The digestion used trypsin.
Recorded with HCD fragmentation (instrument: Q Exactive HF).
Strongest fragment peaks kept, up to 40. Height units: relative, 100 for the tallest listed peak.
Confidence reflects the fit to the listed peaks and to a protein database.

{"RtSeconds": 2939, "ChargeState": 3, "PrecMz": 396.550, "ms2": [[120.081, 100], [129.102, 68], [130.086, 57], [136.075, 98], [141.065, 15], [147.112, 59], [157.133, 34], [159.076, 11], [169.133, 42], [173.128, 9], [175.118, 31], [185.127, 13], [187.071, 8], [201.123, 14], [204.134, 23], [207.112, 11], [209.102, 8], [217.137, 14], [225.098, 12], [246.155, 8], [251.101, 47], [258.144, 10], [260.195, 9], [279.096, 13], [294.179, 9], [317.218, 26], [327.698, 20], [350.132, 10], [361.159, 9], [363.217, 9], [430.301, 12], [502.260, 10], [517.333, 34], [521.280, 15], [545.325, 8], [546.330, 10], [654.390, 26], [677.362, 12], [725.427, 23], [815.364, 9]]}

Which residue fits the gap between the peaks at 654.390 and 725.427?
It works out to 71.037, which fits alanine (A) (residue mass 71.037).

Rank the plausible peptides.
1. LADYAHSLGLK (confidence 99%)

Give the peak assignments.
y(1)-H2O+: 129.102
y(1)-NH3+: 130.086
Imm-Y: 136.075
y(1)+: 147.112
a(2)+: 157.133
AD-CO internal: 159.076
SL-CO internal: 173.128
b(2)+: 185.127
AD internal: 187.071
SL internal: 201.123
AH internal: 209.102
HS internal: 225.098
DY-CO internal: 251.101
SLG internal: 258.144
y(2)+: 260.195
DY internal: 279.096
y(3)+: 317.218
y(6)++: 327.698
ADY internal: 350.132
y(7)++: 363.217
y(4)+: 430.301
y(9)++: 502.260
y(5)+: 517.333
y(6)+: 654.390
y(7)+: 725.427

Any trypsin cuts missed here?
The peptide contains none.

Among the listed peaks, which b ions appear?
b2.

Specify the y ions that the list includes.
y1, y2, y3, y4, y5, y6, y7 and y9.